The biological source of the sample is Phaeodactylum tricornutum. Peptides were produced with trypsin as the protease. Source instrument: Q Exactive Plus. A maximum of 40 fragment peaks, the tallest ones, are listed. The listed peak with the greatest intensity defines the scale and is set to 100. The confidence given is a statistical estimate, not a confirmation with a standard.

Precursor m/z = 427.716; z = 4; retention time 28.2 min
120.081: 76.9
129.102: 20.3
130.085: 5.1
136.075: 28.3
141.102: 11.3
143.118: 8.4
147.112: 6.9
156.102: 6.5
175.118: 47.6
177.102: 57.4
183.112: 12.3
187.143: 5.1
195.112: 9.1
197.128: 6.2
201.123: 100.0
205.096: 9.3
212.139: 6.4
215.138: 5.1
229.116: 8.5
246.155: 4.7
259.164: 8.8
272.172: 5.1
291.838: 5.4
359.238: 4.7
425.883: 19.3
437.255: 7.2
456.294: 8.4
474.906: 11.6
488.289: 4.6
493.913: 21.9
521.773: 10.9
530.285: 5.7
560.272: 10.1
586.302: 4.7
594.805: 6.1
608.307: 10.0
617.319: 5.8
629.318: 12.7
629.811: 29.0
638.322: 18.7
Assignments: 201.123 [a2]; 120.081 [Imm-F]; 177.102 [internal GF-CO]; 175.118 [y1]; 629.811 [y11-NH3 2+]; 493.913 [y13 3+]; 425.883 [y11 3+]; 638.322 [y11 2+]; 629.318 [y11-H2O 2+]; 474.906 [y12 3+]; 521.773 [y9-NH3 2+]; 205.096 [internal GF]; 259.164 [y4 2+]; 229.116 [b2]; 437.255 [y7 2+]; 594.805 [y10 2+]; 530.285 [y9 2+]; 291.838 [y7 3+]
Proposed sequence: DLGFSEADRAESVRR
ID confidence: secure
Lower-ranked matches: n/a
PTMs: none | Matched intensity: 71% | Cleavages seen: 8 of 14 | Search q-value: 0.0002 | From protein: Uncharacterized protein (PHATRDRAFT_19901, B7FXQ3) | Position in protein: 43-57 | Observed mass: 1706.835 Da | Stretches of unproven order: D1-L2, A7-D8, R9-E11, S12-R14